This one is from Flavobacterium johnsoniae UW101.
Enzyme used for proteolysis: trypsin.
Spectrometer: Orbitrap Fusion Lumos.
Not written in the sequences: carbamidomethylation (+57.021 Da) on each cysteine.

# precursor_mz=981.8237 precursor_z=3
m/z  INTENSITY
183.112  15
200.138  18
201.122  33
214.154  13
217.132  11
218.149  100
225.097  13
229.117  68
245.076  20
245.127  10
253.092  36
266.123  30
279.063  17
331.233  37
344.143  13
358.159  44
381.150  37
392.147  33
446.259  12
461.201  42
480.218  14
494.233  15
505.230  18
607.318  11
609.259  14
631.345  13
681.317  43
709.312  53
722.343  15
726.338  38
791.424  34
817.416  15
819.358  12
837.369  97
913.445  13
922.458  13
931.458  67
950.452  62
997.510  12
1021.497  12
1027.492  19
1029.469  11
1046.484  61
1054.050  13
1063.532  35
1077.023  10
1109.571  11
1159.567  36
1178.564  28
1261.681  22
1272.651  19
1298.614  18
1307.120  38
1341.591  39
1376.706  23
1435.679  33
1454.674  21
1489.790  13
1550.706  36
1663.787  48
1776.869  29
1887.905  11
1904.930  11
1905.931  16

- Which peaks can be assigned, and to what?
  y2 218.15
y3 331.23
y4 446.26
y7 791.42
y11 1261.68
y11++ 631.35
y12 1376.71
y13 1489.79
y17++ 997.51
y18++ 1054.05
b2 229.12
b3 358.16
b6 709.31
b7 837.37
b8 950.45
b9 1063.53
b10 1178.56
b11 1341.59
b12 1454.67
b17++ 1027.49
b18++ 1077.02
b22++ 1307.12
y2-H2O 200.14
y19-NH3++ 1109.57
b7-H2O 819.36
b22-NH3++ 1298.61
a2 201.12
a6 681.32
a8 922.46
internal-PF-CO 217.13
internal-DH-CO 225.10
internal-DE 245.08
internal-PF 245.13
internal-DH 253.09
internal-HQ 266.12
internal-DM[+31.9898] 279.06
internal-DEV 344.14
internal-DHQ 381.15
internal-LDM[+31.9898] 392.15
internal-PFTD 461.20
internal-VDHQ 480.22
internal-DHQI 494.23
internal-ILDM[+31.9898] 505.23

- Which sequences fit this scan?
  1. LDEVDHQILDM[+31.9898]LIDNTRVPFTDIAK, highly likely

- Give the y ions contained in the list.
  y2, y3, y4, y7, y11, y12, y13, y17 and y18.